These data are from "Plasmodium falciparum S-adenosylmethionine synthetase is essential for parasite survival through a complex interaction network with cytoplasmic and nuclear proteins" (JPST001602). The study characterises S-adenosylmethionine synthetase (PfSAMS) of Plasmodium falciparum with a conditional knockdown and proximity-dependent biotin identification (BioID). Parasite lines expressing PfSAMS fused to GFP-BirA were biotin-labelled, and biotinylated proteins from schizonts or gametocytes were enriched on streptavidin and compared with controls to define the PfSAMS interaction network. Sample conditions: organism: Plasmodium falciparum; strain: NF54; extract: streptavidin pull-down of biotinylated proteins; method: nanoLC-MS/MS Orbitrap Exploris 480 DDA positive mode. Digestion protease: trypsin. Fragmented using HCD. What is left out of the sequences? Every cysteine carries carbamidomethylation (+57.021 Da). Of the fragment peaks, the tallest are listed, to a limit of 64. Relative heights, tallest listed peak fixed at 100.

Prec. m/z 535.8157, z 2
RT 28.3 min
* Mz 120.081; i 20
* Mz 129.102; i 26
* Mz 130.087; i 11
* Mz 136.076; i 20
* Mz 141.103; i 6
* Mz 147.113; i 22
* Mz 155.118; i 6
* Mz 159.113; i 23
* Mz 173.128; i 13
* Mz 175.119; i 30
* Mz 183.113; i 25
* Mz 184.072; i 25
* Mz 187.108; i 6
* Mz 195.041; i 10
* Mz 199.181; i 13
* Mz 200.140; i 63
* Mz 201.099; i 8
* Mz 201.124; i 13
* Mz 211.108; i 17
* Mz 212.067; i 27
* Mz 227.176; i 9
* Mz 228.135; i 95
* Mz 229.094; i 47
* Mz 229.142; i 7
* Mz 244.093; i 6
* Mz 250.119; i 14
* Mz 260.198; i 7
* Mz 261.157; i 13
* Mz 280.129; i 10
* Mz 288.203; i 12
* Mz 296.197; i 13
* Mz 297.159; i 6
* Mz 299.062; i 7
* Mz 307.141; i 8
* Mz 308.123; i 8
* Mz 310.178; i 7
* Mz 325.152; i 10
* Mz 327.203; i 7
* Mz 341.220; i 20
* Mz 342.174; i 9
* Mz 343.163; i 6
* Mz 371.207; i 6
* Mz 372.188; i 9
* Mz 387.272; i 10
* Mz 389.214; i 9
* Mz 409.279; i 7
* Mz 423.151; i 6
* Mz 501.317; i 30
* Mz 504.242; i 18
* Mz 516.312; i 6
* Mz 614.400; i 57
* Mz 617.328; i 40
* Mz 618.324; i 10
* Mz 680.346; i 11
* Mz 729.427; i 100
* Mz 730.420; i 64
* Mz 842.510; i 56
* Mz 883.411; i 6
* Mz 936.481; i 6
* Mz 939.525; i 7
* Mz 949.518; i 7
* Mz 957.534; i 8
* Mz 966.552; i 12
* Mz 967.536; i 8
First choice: LNILLDQNK, 0.99
Molecular formula: C47H83N13O15
Calculated mass: 1069.6132 Da
Error: +3.4 ppm
Matched intensity: 36%
Bond coverage: 8 of 8
Measured neutral mass: 1069.617 Da
Order taken from the database: none
Labelled peaks: y1-18 129.102, y1-17 130.087, y1 147.113, a2 200.140, b2-17 211.108, b2 228.135, y2 261.157, b3 341.220, y3-18 371.207, y3-17 372.188, y3 389.214, y4 504.242, y5 617.328, y6 730.420, y8-18 939.525, y8 957.534
Likely co-fragmented peptide: NNLDLNVIR, 2+, precursor 535.80. Ions: y1 175.119, b2 229.094, y2 288.203, y3 387.272, y4 501.317, y5 614.400, y6 729.427, y7 842.510